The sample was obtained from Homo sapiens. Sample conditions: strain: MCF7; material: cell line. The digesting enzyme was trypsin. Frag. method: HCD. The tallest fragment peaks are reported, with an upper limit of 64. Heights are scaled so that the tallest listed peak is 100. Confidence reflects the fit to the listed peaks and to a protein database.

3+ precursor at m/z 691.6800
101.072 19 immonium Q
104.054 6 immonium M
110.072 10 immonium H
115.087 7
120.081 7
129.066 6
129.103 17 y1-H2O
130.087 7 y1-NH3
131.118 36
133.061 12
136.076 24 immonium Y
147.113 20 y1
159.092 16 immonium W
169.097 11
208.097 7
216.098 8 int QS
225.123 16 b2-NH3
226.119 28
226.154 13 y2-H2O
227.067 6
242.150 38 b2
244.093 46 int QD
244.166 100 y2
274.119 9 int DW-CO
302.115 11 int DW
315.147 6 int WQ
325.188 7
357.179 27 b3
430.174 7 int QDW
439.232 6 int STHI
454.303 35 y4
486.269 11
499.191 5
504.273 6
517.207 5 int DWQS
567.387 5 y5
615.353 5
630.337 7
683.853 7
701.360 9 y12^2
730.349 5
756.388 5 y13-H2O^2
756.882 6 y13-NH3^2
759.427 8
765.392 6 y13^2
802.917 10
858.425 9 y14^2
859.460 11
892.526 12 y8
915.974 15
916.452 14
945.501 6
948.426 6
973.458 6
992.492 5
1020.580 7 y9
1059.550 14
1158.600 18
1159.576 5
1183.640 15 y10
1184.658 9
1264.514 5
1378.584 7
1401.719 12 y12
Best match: IQDWQSMYQSTHIPIPK as its M+1 isotope
Probability: 90%
PTMs: none; Molecular formula: C94H142N24O27S; Backbone bonds with an ion: 11 of 16; Residues whose order the peaks leave open: I1-Q2, S6-M7, S10-H12, P14-I15